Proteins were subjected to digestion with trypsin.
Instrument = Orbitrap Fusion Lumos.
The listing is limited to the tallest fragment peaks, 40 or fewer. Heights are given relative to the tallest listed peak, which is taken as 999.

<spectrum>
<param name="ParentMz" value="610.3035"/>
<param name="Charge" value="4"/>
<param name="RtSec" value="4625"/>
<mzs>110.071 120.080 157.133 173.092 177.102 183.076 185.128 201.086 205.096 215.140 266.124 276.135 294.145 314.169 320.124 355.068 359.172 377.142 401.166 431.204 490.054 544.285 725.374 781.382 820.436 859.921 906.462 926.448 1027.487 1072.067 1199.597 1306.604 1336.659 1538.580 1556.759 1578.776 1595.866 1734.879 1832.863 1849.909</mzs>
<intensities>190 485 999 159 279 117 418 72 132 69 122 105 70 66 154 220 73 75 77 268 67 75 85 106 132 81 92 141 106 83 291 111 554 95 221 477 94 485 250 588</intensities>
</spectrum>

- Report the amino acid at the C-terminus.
  It is phenylalanine (F).

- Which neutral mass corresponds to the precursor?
  Subtract 1.00728 from the m/z and multiply the result by 4: 2437.185 Da.

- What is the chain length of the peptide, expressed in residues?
  Number of residues: 22.

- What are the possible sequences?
  AIEAGFDGVEIHGANHYLIHQF (99%)

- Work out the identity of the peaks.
  110.071 → H immonium
120.080 → F immonium
157.133 → a2
173.092 → internal EA-CO
177.102 → internal GF-CO
183.076 → internal EA-H2O
185.128 → b2
201.086 → internal EA
205.096 → internal GF
266.124 → internal HQ
276.135 → y2-H2O
294.145 → y2
314.169 → b3
320.124 → internal GFD
401.166 → internal DGVE
431.204 → y3
544.285 → y4
725.374 → y12²⁺
781.382 → y13-NH3²⁺
820.436 → y6
1027.487 → y18²⁺
1199.597 → y10
1336.659 → y11
1578.776 → y13
1734.879 → y15
1832.863 → y16-NH3
1849.909 → y16